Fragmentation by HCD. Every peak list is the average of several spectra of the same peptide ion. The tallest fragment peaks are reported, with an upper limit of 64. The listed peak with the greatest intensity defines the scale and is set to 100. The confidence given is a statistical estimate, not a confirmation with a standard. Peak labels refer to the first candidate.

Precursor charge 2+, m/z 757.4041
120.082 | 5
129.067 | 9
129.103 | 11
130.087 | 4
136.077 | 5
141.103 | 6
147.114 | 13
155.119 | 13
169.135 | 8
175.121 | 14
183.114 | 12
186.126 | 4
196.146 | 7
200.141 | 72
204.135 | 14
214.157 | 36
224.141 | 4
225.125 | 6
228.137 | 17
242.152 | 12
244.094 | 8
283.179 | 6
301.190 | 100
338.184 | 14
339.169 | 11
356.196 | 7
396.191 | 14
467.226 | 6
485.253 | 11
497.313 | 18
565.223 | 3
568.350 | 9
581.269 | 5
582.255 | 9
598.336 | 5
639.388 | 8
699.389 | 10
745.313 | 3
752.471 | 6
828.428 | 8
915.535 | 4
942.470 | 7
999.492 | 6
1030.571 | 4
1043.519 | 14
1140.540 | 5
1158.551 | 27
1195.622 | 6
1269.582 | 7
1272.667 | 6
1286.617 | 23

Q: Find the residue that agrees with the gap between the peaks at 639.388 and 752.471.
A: Taking the difference yields 113.083, in agreement with leucine or isoleucine (L/I), residue mass 113.084.

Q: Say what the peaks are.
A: {"147.11": "y1 +K", "204.14": "y2 +G", "301.19": "y3 +P", "497.31": "y5 +PV", "568.35": "y6 +A", "639.39": "y7 +A", "752.47": "y8 +L", "915.54": "y9 +Y", "1030.57": "y10 +D", "1272.67": "y13 +NGA", "242.15": "b2 +QI", "356.20": "b3 +N", "129.10": "y1-H2O", "130.09": "y1-NH3", "186.13": "y2-H2O", "283.18": "y3-H2O", "224.14": "b2-H2O", "225.13": "b2-NH3", "338.18": "b3-H2O", "339.17": "b3-NH3", "396.19": "b4-NH3", "467.23": "b5-NH3", "581.27": "b6-H2O", "582.26": "b6-NH3", "745.31": "b7-NH3", "999.49": "b10-H2O", "1195.62": "b12-H2O", "214.16": "a2", "129.07": "int. GA", "200.14": "int. IN-CO", "228.14": "int. IN", "244.09": "int. GAD", "136.08": "immonium Y"}

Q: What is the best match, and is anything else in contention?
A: QINGADYLAAPVPGK
Confidence: 99%
Alternative assignments: none

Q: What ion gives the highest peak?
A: mz=301.190; ion=y3; description=the last 3 residues (PGK), charge 1+

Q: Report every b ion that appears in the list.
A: b2 and b3.